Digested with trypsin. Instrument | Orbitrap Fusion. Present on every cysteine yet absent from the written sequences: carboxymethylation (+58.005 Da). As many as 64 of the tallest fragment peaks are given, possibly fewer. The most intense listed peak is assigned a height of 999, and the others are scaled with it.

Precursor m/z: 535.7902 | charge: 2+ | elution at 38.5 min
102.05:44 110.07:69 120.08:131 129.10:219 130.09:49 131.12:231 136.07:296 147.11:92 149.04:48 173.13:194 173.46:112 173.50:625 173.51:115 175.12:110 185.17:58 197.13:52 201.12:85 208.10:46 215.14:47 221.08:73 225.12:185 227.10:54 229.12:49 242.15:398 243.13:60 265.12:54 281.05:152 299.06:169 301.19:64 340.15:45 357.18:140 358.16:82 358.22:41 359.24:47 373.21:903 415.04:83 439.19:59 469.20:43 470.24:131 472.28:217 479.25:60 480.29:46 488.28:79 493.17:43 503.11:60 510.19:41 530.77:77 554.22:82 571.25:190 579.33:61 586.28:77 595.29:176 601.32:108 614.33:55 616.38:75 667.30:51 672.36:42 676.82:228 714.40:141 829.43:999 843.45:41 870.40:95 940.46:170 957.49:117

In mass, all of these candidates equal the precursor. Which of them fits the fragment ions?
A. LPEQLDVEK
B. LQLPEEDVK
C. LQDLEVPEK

C fits best. How many b and y ions match? 3 for A, 5 for B and 10 for C.

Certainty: firm, 99%
Assignments:
102.05  immonium E
129.10  y1-H2O
130.09  y1-NH3
147.11  y1
197.13  internal VP
201.12  internal DL-CO
215.14  internal LE-CO
225.12  b2-NH3
227.10  internal PE
229.12  internal DL
242.15  b2
243.13  internal LE
340.15  b3-NH3
357.18  b3
358.16  internal DLE
373.21  y3
470.24  y8-H2O++
472.28  y4
479.25  y8++
601.32  y5
714.40  y6
829.43  y7
940.46  y8-NH3
957.49  y8